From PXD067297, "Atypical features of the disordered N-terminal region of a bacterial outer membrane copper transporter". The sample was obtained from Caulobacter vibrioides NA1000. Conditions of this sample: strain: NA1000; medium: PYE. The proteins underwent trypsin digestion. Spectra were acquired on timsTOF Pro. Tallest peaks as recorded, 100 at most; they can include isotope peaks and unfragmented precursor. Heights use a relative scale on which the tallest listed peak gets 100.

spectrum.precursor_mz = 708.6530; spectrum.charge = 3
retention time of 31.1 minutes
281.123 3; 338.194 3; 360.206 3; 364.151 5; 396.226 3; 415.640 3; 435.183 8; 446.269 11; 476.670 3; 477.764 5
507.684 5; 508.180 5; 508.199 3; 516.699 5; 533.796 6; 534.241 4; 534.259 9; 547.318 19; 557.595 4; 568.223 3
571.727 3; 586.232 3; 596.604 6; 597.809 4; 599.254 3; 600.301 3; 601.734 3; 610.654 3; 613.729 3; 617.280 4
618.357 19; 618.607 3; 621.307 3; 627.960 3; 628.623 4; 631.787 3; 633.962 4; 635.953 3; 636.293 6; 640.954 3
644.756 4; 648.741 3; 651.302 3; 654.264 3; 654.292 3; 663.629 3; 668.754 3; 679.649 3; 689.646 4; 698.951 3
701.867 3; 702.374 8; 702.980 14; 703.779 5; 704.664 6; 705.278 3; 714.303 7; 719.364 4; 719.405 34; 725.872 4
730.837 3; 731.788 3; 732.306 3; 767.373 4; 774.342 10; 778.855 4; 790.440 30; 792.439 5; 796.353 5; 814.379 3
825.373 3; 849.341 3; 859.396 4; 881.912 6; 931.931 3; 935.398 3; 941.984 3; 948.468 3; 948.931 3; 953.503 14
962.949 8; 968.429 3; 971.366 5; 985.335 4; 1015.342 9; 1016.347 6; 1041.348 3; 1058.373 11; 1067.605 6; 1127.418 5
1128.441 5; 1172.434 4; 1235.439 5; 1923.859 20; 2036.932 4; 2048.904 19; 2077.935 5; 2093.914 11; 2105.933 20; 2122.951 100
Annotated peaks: y7^2+ = 360.206; b3 = 364.151; b4 = 435.183; y4 = 446.269; y10^2+ = 533.796; b5 = 534.259; y5 = 547.318; y6 = 618.357; y7-17 = 702.374; precursor-17^3+ = 702.980; y7 = 719.405; y8 = 790.440; y9 = 953.503; b10 = 1058.373; y18 = 1923.859
Suggested sequence: AEYAVSPDTAIYATATGNKK plus an iron(III) ion in place of three protons (+52.911 Da), site not determined (fairly high)
Precursor neutral mass: 2122.937 Da